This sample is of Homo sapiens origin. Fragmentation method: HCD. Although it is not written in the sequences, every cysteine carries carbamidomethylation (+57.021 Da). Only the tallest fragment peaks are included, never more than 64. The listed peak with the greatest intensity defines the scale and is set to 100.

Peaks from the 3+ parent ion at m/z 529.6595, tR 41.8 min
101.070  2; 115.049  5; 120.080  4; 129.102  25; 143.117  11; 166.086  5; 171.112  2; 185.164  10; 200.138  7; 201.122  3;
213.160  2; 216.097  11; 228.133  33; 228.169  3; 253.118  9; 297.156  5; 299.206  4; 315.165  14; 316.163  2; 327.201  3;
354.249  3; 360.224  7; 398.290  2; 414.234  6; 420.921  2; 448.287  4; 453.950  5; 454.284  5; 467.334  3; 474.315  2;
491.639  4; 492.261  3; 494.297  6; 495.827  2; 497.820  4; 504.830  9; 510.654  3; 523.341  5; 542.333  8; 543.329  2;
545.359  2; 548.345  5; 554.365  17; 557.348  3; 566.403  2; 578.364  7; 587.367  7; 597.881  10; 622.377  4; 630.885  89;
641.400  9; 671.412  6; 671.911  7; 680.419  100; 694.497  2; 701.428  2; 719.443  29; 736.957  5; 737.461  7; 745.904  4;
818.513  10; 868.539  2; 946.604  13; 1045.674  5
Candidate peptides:
#1 GGIVSQVKVPKKISF [99%]
Mods: none
Elemental formula: C74H127N19O19
Theoretical neutral mass: 1585.9556 Da
Precursor error: +0.7 ppm
Explained intensity: 81%
Bonds covered: 12 of 14
From protein: Ubiquitin-like modifier-activating enzyme 1 (UBA1, P22314)
Protein positions: 289-303
Order taken from the database: P10-K11, K12-I13
Fragment assignments: Q immonium 101.07, b2 115.05, F immonium 120.08, internal-GI-CO 143.12, y1 166.09, internal-GI 171.11, internal-IV-CO 185.16, a3 200.14, internal-IS 201.12, internal-IV 213.16, internal-SQ 216.10, b3 228.13, internal-VK 228.17, y2 253.12, internal-VSQ-H2O 297.16, a4 299.21, internal-VSQ 315.17, b4 327.20, internal-PKK 354.25, y6^2 360.22, b5 414.23, y12^3 453.95, y12^3+i 454.28, internal-PKKI 467.33, y4 494.30, y14^3 510.65, y9^2 523.34, internal-PKKIS 554.37, y10-H2O^2 578.36, y10^2 587.37, y11-NH3^2 622.38, y11^2 630.89, y12-H2O^2 671.41, y12-NH3^2 671.91, y12^2 680.42, y6-H2O 701.43, y6 719.44, y13^2 736.96, y13^2+i 737.46, y7 818.51, y8 946.60, y9 1045.67